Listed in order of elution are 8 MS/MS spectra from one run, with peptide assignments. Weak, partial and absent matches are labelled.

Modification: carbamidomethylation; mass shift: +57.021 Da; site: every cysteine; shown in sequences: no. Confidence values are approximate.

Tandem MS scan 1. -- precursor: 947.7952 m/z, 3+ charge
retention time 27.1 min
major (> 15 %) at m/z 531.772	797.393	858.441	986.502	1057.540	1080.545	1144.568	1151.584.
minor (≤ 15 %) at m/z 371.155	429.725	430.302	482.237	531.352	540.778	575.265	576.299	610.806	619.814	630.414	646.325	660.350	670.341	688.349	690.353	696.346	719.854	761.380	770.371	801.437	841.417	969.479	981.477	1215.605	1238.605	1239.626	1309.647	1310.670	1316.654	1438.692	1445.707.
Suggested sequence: no confident match

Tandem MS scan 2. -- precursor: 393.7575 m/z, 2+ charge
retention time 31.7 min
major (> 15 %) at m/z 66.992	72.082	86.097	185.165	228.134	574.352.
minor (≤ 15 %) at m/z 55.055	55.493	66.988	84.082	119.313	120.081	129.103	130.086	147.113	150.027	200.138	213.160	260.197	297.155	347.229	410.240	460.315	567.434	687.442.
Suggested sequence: VLKDALK (prob. 0.65)
Peak labels: 147.113 is y1 | 260.197 is y2 | 574.352 is y5 | 687.442 is y6 | 213.160 is b2 | 129.103 is y1-H2O | 130.086 is y1-NH3 | 185.165 is a2 | 72.082 is V immonium | 84.082 is K-NH3 immonium | 86.097 is L/I immonium

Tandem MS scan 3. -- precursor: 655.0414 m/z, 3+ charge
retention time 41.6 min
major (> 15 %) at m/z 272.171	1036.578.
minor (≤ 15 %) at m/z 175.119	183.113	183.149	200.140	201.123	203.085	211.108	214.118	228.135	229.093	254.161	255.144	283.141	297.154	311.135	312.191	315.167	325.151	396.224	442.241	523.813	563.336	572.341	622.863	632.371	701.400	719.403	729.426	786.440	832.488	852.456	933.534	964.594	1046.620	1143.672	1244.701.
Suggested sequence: not identified

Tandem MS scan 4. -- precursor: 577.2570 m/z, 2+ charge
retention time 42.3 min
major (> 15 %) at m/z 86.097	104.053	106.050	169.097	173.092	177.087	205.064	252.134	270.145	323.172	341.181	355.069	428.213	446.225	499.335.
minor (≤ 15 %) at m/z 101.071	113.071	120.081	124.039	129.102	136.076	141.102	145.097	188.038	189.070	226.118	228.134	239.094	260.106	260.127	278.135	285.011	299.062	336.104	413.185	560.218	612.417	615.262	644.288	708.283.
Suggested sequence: no peptide assigned

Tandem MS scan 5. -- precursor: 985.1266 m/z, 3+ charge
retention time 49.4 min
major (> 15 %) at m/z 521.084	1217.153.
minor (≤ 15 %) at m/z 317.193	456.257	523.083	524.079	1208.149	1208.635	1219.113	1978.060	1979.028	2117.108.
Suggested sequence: not identified

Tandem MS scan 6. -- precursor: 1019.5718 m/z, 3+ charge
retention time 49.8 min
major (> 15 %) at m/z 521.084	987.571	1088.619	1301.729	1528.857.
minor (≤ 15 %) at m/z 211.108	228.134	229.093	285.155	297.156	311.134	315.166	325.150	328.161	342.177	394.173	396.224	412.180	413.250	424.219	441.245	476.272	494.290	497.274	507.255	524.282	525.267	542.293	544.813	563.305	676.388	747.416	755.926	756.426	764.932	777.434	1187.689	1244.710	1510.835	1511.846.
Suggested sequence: unassigned

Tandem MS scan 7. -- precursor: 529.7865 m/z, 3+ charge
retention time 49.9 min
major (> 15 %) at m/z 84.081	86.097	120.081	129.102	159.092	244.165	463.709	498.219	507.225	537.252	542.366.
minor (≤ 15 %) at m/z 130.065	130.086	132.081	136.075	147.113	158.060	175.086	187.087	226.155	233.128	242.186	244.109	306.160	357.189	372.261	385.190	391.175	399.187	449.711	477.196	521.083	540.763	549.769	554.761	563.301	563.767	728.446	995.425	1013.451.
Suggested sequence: none found

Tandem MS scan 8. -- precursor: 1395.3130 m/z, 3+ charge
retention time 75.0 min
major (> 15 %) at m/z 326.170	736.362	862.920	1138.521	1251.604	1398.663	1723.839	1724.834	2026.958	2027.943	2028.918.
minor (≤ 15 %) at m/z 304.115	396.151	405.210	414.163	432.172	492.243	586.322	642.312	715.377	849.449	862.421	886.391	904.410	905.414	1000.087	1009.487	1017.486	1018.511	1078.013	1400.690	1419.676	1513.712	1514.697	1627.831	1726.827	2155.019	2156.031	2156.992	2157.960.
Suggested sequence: no reliable match

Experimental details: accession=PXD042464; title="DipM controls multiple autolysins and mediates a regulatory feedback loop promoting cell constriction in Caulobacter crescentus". Organism: Caulobacter vibrioides. Sample details: strain: NA1000 derivative; material: cells; extract: anti-FLAG co-immunoprecipitation after formaldehyde crosslinking. The enzyme used for digestion was trypsin. Instrument used: Q Exactive Plus. Fragmentation used: HCD.